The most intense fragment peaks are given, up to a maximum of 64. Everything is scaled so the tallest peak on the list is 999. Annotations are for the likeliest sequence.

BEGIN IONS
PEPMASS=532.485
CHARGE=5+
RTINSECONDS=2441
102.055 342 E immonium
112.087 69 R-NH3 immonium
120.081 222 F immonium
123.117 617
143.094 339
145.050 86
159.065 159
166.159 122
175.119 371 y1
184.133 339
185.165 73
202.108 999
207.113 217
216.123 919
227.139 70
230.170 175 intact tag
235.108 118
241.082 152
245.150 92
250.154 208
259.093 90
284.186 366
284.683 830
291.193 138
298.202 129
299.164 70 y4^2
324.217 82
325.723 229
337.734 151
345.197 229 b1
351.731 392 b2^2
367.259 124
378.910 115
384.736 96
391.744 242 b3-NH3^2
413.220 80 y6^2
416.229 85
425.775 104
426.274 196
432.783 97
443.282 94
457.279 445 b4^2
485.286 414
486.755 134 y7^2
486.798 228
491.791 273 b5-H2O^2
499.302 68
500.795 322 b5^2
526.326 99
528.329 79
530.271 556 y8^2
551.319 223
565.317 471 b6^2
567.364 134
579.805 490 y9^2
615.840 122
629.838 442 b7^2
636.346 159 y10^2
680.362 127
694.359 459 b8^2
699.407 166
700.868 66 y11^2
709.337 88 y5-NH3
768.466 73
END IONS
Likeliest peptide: (+229.16)-DK(+229.16)PNSEEEIVSFVEEHRR (confidence 0.99)
PTMs: a TMT 6/10/11-plex tag on the N-terminus and a TMT 6/10/11-plex tag on K2
Molecular formula: C109[13C]8H186N30[15N]2O38
Matched intensity: 40%
Backbone bonds with an ion: 13 of 17
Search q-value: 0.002
From protein: Calsequestrin-1 (Casq1, O09165)
Termini: one end was not made by the enzyme
Order taken from the database: P3-N4, V13-E14, E15-R17

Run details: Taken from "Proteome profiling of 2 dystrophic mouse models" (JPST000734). Sample from Mus musculus. Recorded for this sample: strain: C57BL/6 background; material: tibialis anterior muscle; health: mixed: healthy and Duchenne muscular dystrophy models; time: 16 weeks of age; multiplexed genotypes: wild type, mdx, mdx52 (3 mice each); fraction: IEF fraction 62. The protein sample was treated with trypsin for digestion. Fragmentation: HCD; instrument: Q Exactive.